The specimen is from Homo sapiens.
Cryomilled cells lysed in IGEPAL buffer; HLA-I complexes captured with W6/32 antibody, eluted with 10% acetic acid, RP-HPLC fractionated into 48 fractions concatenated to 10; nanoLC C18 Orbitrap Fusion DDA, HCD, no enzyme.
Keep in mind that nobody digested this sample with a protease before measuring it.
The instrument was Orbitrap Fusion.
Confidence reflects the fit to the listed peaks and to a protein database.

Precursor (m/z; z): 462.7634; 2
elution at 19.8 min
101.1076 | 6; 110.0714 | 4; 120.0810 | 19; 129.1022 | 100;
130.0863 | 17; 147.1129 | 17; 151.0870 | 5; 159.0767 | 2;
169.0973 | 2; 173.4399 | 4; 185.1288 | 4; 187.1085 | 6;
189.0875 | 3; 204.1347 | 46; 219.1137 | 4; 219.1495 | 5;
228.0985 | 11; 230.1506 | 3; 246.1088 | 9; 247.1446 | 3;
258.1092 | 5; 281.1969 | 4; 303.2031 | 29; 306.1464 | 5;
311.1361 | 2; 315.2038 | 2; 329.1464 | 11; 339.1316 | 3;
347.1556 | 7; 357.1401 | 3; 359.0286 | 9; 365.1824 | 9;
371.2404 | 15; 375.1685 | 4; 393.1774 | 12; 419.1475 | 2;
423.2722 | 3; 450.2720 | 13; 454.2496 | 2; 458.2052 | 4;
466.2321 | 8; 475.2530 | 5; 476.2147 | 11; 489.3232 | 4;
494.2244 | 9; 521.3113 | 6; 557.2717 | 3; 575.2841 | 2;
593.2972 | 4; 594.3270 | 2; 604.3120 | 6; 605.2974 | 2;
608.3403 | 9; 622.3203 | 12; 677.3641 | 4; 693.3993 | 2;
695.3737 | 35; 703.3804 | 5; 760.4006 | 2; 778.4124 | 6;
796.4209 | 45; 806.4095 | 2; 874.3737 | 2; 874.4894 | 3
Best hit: KTSSAFVGK (very high, 99%)
Modifications: none
Elemental formula: C41H69N11O13
Precursor error: +5.0 ppm
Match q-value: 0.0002
Protein match: 26S proteasome non-ATPase regulatory subunit 1 (PSMD1, Q99460)
Location: 302-310
Measured neutral mass: 923.512 Da
Order not fixed by the main ion series: none
Fragment annotation: 129.1022 = y1-H2O; 204.1347 = y2; 796.4209 = y8; 695.3737 = y7; 303.2031 = y3; 120.0810 = imm. F; 130.0863 = y1-NH3; 147.1129 = y1; 450.2720 = y4; 393.1774 = internal SSAF; 622.3203 = b6; 228.0985 = internal SSA-H2O; 608.3403 = y6; 246.1088 = internal SSA; 347.1556 = internal TSSA; 604.3120 = b6-H2O; 521.3113 = y5; 778.4124 = b8; 101.1076 = a1; 187.1085 = y2-NH3; 219.1495 = internal FV-CO; 306.1464 = internal SAF; 475.2530 = b5; 703.3804 = b7-H2O; 677.3641 = y7-H2O; 219.1137 = internal AF; 230.1506 = b2; 247.1446 = internal FV; 189.0875 = internal TS; 594.3270 = a6; 454.2496 = precursor-NH3^2+; 605.2974 = b6-NH3; 760.4006 = b8-H2O; 159.0767 = internal SA